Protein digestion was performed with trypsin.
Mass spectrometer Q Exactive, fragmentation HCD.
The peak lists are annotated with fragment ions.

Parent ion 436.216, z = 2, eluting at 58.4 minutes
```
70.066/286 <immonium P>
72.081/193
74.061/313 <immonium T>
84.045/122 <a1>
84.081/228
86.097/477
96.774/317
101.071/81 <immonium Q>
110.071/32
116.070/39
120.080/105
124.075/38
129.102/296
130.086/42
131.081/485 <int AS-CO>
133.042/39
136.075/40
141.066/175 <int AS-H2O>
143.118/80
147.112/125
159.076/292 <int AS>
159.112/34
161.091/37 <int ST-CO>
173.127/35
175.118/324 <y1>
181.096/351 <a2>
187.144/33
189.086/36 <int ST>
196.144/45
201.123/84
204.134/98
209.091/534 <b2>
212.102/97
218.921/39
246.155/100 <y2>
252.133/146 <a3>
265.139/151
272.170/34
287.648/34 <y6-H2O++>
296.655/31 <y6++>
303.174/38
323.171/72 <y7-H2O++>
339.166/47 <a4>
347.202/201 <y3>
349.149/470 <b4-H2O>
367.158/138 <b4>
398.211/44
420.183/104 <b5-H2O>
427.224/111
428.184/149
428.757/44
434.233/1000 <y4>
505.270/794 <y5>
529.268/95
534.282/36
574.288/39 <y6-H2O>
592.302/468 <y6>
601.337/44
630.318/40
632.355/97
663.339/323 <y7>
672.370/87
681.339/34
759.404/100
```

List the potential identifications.
1. (-17.03)-QPASASTAR [0.99]